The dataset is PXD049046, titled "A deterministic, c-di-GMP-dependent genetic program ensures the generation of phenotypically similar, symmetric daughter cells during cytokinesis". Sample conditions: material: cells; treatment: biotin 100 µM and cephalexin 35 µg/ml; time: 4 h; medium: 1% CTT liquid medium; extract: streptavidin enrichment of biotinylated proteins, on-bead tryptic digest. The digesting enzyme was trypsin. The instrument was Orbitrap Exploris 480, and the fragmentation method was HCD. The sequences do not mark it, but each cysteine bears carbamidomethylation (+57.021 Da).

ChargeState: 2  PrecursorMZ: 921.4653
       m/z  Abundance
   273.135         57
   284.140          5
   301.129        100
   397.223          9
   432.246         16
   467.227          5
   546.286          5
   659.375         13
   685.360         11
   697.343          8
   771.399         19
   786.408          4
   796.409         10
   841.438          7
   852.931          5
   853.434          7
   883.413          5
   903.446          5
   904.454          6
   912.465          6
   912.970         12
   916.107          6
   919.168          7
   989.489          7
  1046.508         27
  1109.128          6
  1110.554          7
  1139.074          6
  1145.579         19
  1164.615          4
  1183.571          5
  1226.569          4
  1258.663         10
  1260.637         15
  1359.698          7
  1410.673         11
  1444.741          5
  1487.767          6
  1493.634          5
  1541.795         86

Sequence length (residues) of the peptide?
Number of residues: 17.

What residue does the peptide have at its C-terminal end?
The residue is lysine (K).

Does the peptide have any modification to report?
None.

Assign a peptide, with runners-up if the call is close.
HYPWLVGGSADLNPSTK - 99%

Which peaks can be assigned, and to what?
a2 = 273.135, int PW = 284.140, b2 = 301.129, int PWL = 397.223, y4 = 432.246, y5 = 546.286, y6 = 659.375, b5 = 697.343, y15++ = 771.399, b6 = 796.409, y16++ = 852.931, b7 = 853.434, prec-H2O++ = 912.465, prec-H2O++ isotope = 912.970, y10 = 989.489, y11 = 1046.508, y12 = 1145.579, y13 = 1258.663, b13 = 1410.673, y14 = 1444.741, y15 = 1541.795

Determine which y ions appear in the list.
y4, y5, y6, y10, y11, y12, y13, y14, y15 and y16.